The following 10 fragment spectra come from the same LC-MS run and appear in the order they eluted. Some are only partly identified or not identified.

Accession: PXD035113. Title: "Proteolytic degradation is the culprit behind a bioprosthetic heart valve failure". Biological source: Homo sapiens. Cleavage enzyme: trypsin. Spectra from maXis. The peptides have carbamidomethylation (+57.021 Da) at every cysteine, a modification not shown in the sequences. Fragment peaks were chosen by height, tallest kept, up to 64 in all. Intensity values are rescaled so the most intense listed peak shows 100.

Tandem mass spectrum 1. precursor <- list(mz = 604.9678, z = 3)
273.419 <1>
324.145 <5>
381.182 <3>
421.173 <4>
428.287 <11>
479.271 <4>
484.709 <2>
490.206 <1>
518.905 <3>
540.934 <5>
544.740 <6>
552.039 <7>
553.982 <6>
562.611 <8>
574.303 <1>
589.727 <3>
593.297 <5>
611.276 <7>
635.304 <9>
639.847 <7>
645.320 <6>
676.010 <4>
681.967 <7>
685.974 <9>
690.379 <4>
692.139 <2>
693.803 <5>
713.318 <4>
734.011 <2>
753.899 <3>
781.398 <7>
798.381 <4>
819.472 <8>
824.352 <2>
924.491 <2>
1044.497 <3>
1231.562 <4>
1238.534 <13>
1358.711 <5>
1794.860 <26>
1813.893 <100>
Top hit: HNGPEHWHKDFPIAK (fairly high, 90%)
Source protein: Carbonic anhydrase 2 (CA2, P00918)
Observed mass: 1811.882 Da
Fragment assignments:
421.173 b_7-NH3++
428.287 y_4
639.847 y_10++
690.379 y_6
781.398 y_13++
798.381 b_13++
1238.534 b_10

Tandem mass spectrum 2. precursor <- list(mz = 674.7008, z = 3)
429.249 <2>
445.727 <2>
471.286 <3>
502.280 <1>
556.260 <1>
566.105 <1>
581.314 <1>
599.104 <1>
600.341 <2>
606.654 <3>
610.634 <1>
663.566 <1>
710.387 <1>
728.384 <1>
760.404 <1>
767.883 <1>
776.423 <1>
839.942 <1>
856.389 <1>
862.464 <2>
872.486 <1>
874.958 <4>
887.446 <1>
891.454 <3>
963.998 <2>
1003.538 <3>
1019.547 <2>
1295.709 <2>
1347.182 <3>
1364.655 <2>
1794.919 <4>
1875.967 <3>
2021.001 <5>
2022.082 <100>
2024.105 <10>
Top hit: RGGSIQQYIYKQEPVQK (fairly high, 90%)
Source protein: Proteoglycan 4 (PRG4, Q92954)
Observed mass: 2021.081 Da
Fragment assignments:
445.727 b_8++
471.286 y_4
581.314 b_6-H2O
600.341 y_5
710.387 y_6-H2O
728.384 y_6
767.883 b_13-NH3++
776.423 y_12++
1003.538 b_9
1019.547 y_8
1295.709 y_10
1875.967 b_16
2022.082 prec

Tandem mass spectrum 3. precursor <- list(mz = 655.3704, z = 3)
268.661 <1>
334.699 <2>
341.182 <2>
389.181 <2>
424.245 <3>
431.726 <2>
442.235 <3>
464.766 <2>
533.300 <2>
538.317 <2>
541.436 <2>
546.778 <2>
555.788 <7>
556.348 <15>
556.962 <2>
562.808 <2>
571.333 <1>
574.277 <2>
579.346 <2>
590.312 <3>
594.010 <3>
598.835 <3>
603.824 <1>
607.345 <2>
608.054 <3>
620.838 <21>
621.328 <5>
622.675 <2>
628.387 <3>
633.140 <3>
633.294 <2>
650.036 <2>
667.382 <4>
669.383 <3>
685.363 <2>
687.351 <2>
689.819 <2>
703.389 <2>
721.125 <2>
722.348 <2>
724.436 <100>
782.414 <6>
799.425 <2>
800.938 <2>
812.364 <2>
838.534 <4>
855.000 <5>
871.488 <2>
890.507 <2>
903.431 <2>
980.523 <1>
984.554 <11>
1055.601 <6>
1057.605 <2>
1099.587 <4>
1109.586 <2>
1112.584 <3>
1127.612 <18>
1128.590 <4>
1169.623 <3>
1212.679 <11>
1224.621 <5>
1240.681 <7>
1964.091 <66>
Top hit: ANAGKPKDPTFIPAPIQAK (fairly high, 90%)
Source protein: Angiotensinogen (AGT, P01019)
Observed mass: 1963.089 Da
Fragment assignments:
341.182 internal PKD
431.726 b_9-NH3++
442.235 b_5
555.788 b_11-NH3++
556.348 y_5
620.838 b_12++
667.382 b_7
724.436 y_7
782.414 b_8
800.938 b_16-H2O++
980.523 b_10
1109.586 b_11-H2O
1212.679 a_12
1240.681 b_12
1964.091 prec

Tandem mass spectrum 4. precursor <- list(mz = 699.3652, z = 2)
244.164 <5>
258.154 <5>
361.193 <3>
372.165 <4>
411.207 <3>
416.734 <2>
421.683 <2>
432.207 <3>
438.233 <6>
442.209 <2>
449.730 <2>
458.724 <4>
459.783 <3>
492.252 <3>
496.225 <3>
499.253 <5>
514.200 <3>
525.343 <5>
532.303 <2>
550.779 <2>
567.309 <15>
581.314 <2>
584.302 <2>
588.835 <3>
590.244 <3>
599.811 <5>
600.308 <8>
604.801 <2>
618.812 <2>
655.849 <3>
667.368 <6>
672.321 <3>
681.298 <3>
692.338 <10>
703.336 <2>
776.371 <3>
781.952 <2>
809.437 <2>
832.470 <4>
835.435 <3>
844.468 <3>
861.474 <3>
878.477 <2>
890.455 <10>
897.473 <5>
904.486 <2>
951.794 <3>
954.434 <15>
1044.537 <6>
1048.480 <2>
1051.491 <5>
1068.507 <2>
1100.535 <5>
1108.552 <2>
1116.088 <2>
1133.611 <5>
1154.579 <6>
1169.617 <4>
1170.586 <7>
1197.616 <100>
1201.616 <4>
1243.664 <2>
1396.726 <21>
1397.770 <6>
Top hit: SLPGFSHM(+15.99)APLPK (high, 99%)
Source protein: Apolipoprotein F (APOF, Q13790)
Observed mass: 1396.716 Da
Fragment assignments:
244.164 y_2
372.165 internal FSH
525.343 y_5
550.779 y_10++
655.849 y_12++
667.368 prec-CH4SO++
809.437 y_7
832.470 y_8-CH4SO
1100.535 y_10
1133.611 y_11-CH4SO
1154.579 b_11
1197.616 y_11

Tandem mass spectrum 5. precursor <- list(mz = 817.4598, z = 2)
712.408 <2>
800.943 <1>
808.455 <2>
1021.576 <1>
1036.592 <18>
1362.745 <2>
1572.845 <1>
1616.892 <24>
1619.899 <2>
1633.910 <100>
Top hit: QQILDGLHLTSRPR (low, 60%); alternatively none of these (low, 40%)
Observed mass: 1632.905 Da
Fragment assignments:
712.408 y_6-NH3
808.455 prec-H2O++
1036.592 y_9
1362.745 b_12
1633.910 prec

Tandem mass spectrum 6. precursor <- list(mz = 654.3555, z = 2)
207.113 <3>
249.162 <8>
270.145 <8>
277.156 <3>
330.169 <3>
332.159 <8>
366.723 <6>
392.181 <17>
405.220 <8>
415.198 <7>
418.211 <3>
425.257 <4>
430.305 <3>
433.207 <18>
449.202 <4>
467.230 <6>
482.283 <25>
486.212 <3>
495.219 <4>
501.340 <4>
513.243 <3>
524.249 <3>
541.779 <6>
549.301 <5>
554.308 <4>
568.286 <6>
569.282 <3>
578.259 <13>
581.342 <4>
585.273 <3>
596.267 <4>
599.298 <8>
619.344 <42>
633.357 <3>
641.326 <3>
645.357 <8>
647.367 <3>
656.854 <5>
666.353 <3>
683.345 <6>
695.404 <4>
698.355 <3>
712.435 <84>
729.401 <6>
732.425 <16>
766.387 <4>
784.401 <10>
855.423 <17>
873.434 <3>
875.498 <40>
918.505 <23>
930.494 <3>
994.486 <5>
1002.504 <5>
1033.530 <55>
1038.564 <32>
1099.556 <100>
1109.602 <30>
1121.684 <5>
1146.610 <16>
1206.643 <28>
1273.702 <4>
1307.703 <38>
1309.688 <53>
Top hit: TPAYYPNAGLIK (high, 99%)
Source protein: Apolipoprotein(a) (LPA, P08519)
Observed mass: 1306.696 Da
Fragment assignments:
270.145 b_3
332.159 internal PAY
415.198 b_4-H2O
430.305 y_4
433.207 b_4
501.340 y_5
578.259 b_5-H2O
596.267 b_5
645.357 prec-H2O++
695.404 y_7-NH3
712.435 y_7
875.498 y_8
1038.564 y_9
1109.602 y_10
1206.643 y_11
1307.703 prec
Looks chimeric with: YLDWIHGHIR (2+, m/z 655.34): b_2 277.156, b_3 392.181, y_4 482.283, y_5 619.344, y_6 732.425, y_7 918.505, y_8 1033.530, y_9 1146.610

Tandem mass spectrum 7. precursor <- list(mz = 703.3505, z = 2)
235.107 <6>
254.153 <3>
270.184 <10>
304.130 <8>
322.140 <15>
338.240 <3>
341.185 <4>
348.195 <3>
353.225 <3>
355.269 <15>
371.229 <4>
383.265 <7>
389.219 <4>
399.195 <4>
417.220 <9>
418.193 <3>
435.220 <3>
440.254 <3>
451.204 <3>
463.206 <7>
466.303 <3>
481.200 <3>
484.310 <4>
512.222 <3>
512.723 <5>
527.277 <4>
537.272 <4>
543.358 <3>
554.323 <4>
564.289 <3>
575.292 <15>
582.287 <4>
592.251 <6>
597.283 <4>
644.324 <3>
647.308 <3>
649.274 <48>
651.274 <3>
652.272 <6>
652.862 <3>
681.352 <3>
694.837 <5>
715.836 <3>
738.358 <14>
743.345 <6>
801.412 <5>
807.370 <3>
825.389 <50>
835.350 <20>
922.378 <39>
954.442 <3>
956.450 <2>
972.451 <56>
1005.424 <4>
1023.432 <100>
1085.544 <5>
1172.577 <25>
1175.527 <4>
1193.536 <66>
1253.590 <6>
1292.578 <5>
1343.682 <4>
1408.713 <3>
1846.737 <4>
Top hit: LVGITSWGEGCAR (high, 99%)
Source protein: Plasma kallikrein (KLKB1, P03952)
Observed mass: 1404.686 Da
Fragment assignments:
270.184 b_3
355.269 a_4
371.229 internal VGIT
383.265 b_4
463.206 y_4
466.303 b_5-H2O
484.310 b_5
512.222 y_9++
592.251 y_5
597.283 y_11++
649.274 y_6
694.837 prec-NH3++
835.350 y_7
922.378 y_8
1005.424 y_9-H2O
1023.432 y_9
1175.527 y_11-H2O
1193.536 y_11

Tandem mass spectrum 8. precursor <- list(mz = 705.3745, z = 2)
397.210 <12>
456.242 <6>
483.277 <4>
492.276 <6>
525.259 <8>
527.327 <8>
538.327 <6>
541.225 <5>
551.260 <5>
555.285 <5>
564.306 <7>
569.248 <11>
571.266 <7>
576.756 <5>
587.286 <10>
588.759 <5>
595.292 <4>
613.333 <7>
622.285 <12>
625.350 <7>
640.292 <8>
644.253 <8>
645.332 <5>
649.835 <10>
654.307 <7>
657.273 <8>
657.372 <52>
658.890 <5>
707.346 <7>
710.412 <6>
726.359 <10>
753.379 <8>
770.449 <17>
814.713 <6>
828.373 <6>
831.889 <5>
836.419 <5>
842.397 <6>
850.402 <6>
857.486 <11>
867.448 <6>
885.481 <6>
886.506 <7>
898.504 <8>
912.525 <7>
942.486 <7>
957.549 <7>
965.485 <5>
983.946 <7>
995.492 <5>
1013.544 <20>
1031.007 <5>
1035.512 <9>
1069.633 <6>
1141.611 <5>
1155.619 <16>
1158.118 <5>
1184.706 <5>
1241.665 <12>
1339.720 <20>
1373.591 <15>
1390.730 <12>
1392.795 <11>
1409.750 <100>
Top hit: APDLQDLPWQVK (fairly high, 90%)
Source protein: Vitamin K-dependent protein Z (PROZ, P22891)
Observed mass: 1408.734 Da
Fragment assignments:
397.210 b_4
525.259 b_5
622.285 b_6-H2O
640.292 b_6
657.372 y_5
753.379 b_7
770.449 y_6
885.481 y_7
1013.544 y_8
1241.665 y_10
1409.750 prec

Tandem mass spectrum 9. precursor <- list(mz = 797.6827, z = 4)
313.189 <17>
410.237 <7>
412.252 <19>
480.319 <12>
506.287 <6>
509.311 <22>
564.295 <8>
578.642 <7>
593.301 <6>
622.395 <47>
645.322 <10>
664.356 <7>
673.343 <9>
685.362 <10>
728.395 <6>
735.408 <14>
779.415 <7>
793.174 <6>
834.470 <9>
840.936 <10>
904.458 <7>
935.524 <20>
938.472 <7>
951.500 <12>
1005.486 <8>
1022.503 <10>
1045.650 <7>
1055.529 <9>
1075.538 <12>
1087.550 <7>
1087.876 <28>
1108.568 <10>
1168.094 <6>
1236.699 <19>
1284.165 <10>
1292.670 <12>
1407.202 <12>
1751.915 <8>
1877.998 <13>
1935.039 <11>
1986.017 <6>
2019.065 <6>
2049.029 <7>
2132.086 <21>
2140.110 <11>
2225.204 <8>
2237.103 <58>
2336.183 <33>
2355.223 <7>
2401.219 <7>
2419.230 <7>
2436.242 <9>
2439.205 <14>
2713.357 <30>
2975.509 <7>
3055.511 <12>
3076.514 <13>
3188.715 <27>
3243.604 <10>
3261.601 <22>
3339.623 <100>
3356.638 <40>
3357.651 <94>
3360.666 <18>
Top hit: KQTACKPEIAYAYKVSITSITVENVFVK (fairly high, 90%)
Source protein: Complement C5 (C5, P01031)
Observed mass: 3186.702 Da
Fragment assignments:
564.295 b_10++
735.408 y_6
793.174 prec-H2O++++
834.470 y_7
935.524 y_8
1236.699 y_11
1751.915 b_15
1935.039 b_17-NH3
2140.110 b_19
2436.242 b_22-NH3

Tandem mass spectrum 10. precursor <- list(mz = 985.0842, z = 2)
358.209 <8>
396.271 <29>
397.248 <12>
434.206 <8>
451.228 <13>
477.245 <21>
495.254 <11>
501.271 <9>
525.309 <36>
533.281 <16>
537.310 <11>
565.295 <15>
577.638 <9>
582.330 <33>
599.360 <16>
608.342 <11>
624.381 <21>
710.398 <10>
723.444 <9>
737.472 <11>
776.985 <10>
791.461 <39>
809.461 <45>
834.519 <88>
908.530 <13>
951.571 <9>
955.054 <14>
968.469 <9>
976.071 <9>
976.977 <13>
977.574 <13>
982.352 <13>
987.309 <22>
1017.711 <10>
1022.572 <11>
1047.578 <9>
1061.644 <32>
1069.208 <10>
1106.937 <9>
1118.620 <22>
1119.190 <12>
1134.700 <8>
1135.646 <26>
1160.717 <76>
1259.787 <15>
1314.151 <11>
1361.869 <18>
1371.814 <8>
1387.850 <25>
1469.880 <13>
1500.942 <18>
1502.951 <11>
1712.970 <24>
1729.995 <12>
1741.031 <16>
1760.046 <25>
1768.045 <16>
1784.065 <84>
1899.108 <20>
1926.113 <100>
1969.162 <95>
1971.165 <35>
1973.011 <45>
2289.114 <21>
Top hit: EKNPINIVLTIVLYPSR (fairly high, 90%)
Source protein: Ankyrin repeat and SOCS box protein 17 (ASB17, Q8WXJ9)
Observed mass: 1968.154 Da
Fragment assignments:
451.228 b_4-H2O
582.330 b_5
791.461 b_7-H2O
809.461 b_7
908.530 b_8
976.071 prec-H2O++
1061.644 y_9
1160.717 y_10
1387.850 y_12
1500.942 y_13
1969.162 prec